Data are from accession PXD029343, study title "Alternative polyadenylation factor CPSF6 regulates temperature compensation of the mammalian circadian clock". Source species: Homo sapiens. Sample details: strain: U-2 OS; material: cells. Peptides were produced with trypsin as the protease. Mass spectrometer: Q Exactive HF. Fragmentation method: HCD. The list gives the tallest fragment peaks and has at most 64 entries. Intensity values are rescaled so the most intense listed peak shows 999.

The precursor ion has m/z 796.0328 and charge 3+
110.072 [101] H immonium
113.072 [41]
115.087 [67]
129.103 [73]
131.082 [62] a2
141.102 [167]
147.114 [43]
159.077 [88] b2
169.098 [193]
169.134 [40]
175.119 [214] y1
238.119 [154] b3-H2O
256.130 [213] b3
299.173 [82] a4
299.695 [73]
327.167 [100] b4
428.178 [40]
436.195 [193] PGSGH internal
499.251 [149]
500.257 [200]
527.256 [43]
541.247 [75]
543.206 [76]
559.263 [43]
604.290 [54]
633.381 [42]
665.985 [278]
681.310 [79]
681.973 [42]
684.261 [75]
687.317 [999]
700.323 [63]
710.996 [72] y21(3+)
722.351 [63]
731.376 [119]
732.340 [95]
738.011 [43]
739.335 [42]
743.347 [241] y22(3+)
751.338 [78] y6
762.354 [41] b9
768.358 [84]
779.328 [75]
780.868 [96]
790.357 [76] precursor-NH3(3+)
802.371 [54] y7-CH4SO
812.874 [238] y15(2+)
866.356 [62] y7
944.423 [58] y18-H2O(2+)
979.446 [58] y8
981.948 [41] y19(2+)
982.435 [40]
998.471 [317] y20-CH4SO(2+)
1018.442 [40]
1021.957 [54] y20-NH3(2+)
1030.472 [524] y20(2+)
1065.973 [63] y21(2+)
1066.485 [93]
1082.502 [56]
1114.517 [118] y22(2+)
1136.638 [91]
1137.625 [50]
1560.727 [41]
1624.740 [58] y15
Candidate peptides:
#1 ASPAPGSGHPEGPGAHLDM(+15.99)NSLDR 90%
Formula: C98H152N32O36S; Monoisotopic mass: 2385.0768 Da; Error: -0.1 ppm; Bonds covered: 9 of 23; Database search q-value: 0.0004; Stretches of unproven order: A1-S2, G6-H9, P10-H16, M19-D23